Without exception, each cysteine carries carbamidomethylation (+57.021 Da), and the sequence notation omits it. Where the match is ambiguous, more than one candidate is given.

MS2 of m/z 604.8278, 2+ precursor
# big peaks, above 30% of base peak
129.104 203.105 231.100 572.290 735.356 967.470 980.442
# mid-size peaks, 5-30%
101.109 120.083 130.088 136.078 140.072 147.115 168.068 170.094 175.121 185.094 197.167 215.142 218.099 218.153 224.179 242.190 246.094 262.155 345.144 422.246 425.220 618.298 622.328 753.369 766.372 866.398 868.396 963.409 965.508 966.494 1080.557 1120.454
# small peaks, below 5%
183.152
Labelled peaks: 147.12 y1 | 218.15 y2 | 422.25 y4 | 622.33 y6 | 753.37 y7 | 868.40 y8 | 967.47 y9 | 1080.56 y10 | 242.19 b2 | 129.10 y1-H2O | 130.09 y1-NH3 | 735.36 y7-H2O | 224.18 b2-H2O | 101.11 a1 | 120.08 imm F
Interpretation: KIVDMAEGFAK 99%
Molecular formula: C54H89N13O16S | Calculated monoisotopic mass: 1207.6271 Da | Mass error: +11.5 ppm | Matched intensity: 43% | Backbone bonds with an ion: 8 of 10 | Taxon: Carnobacterium divergens | Observed mass: 1207.641 Da | Cleavage: one end was not made by the enzyme

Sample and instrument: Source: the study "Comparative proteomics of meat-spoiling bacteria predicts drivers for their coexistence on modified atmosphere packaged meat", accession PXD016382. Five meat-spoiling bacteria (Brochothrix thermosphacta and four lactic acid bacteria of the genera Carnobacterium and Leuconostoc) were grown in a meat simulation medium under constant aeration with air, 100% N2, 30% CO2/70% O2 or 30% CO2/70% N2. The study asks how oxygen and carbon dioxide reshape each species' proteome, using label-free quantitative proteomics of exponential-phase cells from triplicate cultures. Digested with trypsin. The measurements used Q Exactive HF-X as the mass spectrometer and HCD for fragmentation.